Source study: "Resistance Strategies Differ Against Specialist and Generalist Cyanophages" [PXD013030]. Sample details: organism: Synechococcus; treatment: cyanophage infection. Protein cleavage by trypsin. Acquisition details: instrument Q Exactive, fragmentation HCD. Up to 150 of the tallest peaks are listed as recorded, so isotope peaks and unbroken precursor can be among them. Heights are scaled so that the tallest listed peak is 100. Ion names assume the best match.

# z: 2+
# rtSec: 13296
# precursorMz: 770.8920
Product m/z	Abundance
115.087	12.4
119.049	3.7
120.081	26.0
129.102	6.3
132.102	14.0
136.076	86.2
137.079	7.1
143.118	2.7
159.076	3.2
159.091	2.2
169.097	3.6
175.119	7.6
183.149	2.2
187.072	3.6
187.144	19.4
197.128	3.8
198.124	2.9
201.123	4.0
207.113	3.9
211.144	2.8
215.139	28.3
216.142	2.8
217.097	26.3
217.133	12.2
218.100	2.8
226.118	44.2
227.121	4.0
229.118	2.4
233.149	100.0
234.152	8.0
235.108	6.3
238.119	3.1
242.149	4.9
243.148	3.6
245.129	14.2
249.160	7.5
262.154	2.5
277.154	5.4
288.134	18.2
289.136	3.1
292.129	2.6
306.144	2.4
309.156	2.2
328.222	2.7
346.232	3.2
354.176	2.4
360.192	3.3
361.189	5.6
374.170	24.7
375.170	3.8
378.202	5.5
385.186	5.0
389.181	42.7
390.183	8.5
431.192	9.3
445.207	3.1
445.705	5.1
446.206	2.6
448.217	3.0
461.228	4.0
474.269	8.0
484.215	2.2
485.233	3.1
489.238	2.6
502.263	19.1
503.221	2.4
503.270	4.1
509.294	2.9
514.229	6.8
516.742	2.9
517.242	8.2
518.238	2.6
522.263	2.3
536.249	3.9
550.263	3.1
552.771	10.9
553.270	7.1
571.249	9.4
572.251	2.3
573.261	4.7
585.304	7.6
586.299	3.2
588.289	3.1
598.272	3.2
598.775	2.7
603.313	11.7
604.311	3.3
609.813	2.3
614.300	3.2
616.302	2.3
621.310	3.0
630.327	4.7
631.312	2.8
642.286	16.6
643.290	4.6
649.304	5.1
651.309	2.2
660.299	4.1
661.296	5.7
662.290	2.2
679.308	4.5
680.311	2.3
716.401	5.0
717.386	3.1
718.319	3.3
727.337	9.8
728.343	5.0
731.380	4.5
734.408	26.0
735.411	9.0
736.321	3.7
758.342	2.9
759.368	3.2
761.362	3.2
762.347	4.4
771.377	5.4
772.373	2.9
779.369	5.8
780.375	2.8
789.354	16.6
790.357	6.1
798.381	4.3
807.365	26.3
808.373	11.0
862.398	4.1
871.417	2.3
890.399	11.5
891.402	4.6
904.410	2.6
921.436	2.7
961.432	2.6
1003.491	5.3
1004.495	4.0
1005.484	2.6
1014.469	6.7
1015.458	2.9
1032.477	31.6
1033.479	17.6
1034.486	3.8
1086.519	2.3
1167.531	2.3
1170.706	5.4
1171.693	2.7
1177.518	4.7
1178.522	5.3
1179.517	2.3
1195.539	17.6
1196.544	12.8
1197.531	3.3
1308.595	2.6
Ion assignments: 132.10 (y1) | 233.15 (y2) | 346.23 (y3) | 509.29 (y4) | 734.41 (y6) | 235.11 (b2) | 306.14 (b3) | 550.26 (b5) | 679.31 (b6) | 807.37 (b8) | 904.41 (b9) | 1032.48 (b10) | 1195.54 (b11) | 215.14 (y2-H2O) | 328.22 (y3-H2O) | 716.40 (y6-H2O) | 717.39 (y6-NH3) | 217.10 (b2-H2O) | 288.13 (b3-H2O) | 385.19 (b4-H2O) | 661.30 (b6-H2O) | 718.32 (b7-H2O) | 789.35 (b8-H2O) | 1014.47 (b10-H2O) | 1015.46 (b10-NH3) | 1178.52 (b11-NH3) | 207.11 (a2) | 651.31 (a6) | 779.37 (a8) | 159.08 (internal-SA) | 169.10 (internal-AP) | 187.07 (internal-EG) | 198.12 (internal-PQ-CO) | 217.13 (internal-PF-CO) | 226.12 (internal-PQ) | 245.13 (internal-PF) | 249.16 (internal-YI-CO) | 277.15 (internal-YI) | 292.13 (internal-QY) | 354.18 (internal-GAPQ) | 360.19 (internal-YIT-H2O) | 374.17 (internal-PFE) | 378.20 (internal-YIT) | 389.18 (internal-PQY) | 431.19 (internal-PFEG) | 445.21 (internal-APFE) | 502.26 (internal-PQYI) | 603.31 (internal-PQYIT) | 120.08 (imm(F)) | 136.08 (imm(Y)) | 137.08 (imm(Y)+i) | 216.14 (y2-H2O+i) | 218.10 (b2-H2O+i) | 227.12 (internal-PQ+i) | 234.15 (y2+i) | 289.14 (b3-H2O+i) | 390.18 (internal-PQY+i) | 503.27 (internal-PQYI+i) | 604.31 (internal-PQYIT+i) | 680.31 (b6+i) | 735.41 (y6+i) | 780.38 (a8+i) | 790.36 (b8-H2O+i) | 808.37 (b8+i) | 1033.48 (b10+i) | 1034.49 (b10+2i) | 1179.52 (b11-NH3+i) | 1196.54 (b11+i)
Top candidate: FSAPFEGAPQYITL [0.99]
Modified residues: none
Formula: C74H105N15O21
Mass error: +5.5 ppm
Measured neutral mass: 1539.769 Da
Cleavage: one end was not made by the enzyme
Residues whose order the peaks leave open: F1-S2, P4-F5, G7-A8